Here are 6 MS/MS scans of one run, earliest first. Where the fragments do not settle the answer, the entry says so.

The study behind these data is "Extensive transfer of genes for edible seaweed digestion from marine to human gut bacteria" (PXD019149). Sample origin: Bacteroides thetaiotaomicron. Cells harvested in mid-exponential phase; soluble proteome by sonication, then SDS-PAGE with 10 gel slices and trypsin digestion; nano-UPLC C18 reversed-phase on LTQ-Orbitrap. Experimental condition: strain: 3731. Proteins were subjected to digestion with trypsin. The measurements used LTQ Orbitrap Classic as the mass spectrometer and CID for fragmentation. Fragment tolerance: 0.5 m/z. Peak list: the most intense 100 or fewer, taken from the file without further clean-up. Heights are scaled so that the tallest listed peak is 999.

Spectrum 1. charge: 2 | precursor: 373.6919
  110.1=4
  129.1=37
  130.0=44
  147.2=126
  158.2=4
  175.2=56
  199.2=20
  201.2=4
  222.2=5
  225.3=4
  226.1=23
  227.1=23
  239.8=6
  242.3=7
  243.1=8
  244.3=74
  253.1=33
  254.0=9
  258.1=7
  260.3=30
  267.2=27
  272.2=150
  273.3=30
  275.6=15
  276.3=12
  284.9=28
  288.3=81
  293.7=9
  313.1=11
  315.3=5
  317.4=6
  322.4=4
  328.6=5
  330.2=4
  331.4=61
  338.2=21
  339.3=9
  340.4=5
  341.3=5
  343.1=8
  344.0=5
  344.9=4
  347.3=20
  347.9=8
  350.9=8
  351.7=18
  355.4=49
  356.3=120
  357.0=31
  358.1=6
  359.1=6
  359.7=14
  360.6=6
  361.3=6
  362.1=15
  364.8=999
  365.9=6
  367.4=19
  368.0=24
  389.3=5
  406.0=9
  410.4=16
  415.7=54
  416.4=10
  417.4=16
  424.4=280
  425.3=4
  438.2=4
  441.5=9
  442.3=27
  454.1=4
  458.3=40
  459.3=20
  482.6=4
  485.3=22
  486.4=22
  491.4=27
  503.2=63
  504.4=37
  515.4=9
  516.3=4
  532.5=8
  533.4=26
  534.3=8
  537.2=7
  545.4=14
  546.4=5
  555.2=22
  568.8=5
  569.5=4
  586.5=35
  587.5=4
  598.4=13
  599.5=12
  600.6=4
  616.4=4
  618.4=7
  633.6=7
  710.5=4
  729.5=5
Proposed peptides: no confident match

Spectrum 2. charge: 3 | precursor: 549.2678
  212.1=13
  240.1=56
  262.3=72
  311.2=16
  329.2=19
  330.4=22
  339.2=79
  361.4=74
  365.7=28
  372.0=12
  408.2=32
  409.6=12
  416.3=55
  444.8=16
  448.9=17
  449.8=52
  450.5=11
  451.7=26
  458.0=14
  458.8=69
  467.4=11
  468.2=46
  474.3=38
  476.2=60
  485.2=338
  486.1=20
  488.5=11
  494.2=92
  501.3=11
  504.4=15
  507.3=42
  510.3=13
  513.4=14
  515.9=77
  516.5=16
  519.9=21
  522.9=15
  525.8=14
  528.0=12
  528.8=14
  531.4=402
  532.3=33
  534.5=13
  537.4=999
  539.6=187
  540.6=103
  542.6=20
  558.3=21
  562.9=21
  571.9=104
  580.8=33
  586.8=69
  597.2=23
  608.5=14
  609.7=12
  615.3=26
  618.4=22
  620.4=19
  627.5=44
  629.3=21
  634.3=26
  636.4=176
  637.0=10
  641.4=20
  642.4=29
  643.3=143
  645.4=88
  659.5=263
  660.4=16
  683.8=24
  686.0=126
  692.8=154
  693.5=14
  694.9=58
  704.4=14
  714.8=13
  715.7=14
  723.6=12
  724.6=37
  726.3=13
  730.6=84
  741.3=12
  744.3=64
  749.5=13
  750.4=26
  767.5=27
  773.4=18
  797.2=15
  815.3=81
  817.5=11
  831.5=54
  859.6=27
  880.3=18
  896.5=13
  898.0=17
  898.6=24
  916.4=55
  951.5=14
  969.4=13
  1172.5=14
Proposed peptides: {"EQVEEEATAQGIVDK": "very strong, 99%"}
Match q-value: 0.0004
Interpreted peaks: 262.3 = y2 +DK | 361.4 = y3 +V | 474.3 = y4 +I | 531.4 = y5 +G | 659.5 = y6 +Q | 730.6 = y7 +A | 365.7 = y7^2 | 831.5 = y8 +T | 416.3 = y8^2 | 580.8 = y11^2 +EEA | 645.4 = y12^2 +E | 694.9 = y13^2 +V | 615.3 = b5 | 744.3 = b6 +E | 815.3 = b7 +A | 916.4 = b8 +T | 458.8 = b8^2 | 494.2 = b9^2 +A | 558.3 = b10^2 +Q | 586.8 = b11^2 +G | 643.3 = b12^2 +I | 692.8 = b13^2 +V | 641.4 = y6-H2O | 642.4 = y6-NH3 | 571.9 = y11-H2O^2 | 636.4 = y12-H2O^2 | 686.0 = y13-H2O^2 | 240.1 = b2-H2O | 339.2 = b3-H2O | 468.2 = b4-H2O | 597.2 = b5-H2O | 485.2 = b9-H2O^2 | 532.3 = y5+i | 660.4 = y6+i

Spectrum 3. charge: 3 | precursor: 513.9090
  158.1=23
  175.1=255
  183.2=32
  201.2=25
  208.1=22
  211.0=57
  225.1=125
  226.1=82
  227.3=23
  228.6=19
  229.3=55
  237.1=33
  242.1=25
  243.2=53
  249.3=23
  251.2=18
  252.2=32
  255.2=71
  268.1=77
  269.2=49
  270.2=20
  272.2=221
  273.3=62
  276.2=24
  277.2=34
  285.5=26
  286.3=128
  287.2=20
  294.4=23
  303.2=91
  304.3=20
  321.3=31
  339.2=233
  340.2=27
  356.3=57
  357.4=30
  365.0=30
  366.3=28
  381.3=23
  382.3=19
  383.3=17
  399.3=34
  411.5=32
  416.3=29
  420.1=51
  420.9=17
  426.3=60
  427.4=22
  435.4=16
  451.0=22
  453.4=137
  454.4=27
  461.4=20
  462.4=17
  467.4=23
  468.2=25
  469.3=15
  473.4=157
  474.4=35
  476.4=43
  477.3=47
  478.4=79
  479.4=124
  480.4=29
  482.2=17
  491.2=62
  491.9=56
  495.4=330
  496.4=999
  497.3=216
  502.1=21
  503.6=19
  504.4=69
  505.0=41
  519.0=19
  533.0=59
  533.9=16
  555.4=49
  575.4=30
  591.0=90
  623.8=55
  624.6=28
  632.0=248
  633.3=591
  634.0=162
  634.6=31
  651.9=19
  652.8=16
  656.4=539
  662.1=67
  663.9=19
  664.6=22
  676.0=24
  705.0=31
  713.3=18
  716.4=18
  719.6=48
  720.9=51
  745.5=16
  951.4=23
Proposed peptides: no confident match

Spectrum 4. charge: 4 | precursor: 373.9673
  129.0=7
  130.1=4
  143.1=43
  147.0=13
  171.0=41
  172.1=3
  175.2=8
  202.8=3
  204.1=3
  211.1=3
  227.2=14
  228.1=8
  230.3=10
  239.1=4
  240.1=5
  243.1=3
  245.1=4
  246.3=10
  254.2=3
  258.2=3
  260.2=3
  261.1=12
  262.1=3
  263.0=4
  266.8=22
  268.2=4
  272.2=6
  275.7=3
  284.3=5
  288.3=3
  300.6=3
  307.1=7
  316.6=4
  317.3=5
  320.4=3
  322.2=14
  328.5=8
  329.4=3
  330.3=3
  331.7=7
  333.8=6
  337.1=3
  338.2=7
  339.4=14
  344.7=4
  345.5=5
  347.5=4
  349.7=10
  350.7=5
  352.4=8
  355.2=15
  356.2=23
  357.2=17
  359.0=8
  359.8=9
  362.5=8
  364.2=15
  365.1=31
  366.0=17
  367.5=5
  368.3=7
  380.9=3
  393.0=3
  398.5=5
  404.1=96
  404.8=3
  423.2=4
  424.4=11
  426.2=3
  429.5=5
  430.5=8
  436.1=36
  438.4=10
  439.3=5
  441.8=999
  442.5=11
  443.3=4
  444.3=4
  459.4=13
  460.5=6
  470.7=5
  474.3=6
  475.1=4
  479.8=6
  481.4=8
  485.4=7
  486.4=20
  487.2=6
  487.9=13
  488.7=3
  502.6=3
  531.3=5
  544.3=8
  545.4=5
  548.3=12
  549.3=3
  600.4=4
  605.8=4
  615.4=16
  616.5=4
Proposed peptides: {"GLLNHPLTDSGLKK": "moderate, 80%"}
Interpreted peaks: 266.8 = y5^2 | 404.1 = y11^3 | 441.8 = y12^3 +L | 171.0 = b2 +GL | 143.1 = a2

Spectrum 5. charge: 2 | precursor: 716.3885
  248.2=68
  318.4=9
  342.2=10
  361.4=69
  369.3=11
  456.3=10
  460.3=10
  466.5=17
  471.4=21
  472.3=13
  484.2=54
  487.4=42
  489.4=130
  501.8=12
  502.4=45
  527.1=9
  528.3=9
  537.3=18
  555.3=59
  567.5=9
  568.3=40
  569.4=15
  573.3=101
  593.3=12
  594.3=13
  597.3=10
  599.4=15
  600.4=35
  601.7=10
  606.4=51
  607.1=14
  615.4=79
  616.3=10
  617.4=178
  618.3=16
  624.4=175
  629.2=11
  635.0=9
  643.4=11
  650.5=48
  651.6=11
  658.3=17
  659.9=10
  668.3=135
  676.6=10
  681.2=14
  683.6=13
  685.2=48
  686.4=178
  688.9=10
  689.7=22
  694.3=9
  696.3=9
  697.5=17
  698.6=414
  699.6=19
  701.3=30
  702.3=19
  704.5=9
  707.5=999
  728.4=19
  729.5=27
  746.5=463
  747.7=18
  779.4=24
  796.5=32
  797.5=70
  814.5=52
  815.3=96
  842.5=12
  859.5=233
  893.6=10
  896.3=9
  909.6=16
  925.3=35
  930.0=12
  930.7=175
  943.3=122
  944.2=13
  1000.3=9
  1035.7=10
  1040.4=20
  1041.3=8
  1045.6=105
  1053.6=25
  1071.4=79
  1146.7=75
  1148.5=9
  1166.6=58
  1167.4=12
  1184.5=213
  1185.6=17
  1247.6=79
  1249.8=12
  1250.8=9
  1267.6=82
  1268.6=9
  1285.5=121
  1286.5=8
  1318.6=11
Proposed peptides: {"TMQQEKILRER": "strong, 85%"}
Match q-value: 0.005
Interpreted peaks: 573.3 = y4 | 686.4 = y5 +I | 814.5 = y6 +K | 943.3 = y7 +E | 361.4 = b3 +TMQ | 489.4 = b4 +Q | 746.5 = b6 +EK | 859.5 = b7 +I | 555.3 = y4-H2O | 668.3 = y5-H2O | 796.5 = y6-H2O | 797.5 = y6-NH3 | 1053.6 = y8-H2O | 471.4 = b4-H2O | 729.5 = b6-NH3 | 707.5 = precursor-H2O^2 | 944.2 = y7+i

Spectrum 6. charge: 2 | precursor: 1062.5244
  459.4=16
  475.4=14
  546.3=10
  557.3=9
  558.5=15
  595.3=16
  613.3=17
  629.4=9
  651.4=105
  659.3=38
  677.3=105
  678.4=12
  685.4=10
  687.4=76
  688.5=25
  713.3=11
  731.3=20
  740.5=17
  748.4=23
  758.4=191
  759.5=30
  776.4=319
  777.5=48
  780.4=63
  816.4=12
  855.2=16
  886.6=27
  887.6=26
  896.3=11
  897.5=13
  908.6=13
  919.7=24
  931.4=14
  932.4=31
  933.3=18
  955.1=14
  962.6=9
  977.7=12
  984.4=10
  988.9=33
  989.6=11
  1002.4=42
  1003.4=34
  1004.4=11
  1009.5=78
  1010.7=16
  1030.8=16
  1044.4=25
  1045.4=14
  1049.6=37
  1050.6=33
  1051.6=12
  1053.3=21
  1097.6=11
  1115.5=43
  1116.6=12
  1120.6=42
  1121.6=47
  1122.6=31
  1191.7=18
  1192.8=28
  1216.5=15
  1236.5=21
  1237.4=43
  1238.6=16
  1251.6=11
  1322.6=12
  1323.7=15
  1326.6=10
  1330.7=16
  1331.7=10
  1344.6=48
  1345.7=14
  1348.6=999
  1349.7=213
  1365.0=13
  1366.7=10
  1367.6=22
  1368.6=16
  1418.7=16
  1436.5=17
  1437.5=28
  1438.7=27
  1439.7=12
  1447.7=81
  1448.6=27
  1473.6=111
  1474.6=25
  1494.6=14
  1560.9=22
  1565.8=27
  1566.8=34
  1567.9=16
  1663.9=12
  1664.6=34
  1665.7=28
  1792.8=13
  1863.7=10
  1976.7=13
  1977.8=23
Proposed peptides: {"VAYTELVPEITQEPDYEK": "very strong, 99%"}
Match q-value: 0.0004
Interpreted peaks: 651.4 = y5 | 780.4 = y6 +E | 1009.5 = y8 +TQ | 1348.6 = y11 +PEI | 1447.7 = y12 +V | 1560.9 = y13 +L | 677.3 = b6 | 776.4 = b7 +V | 1002.4 = b9 +PE | 1115.5 = b10 +I | 1344.6 = b12 +TQ | 1473.6 = b13 +E | 1977.8 = b17 | 659.3 = b6-H2O | 758.4 = b7-H2O | 748.4 = a7 | 678.4 = b6+i | 759.5 = b7-H2O+i | 777.5 = b7+i | 1003.4 = b9+i | 1010.7 = y8+i | 1116.6 = b10+i | 1345.7 = b12+i | 1349.7 = y11+i | 1448.6 = y12+i | 1474.6 = b13+i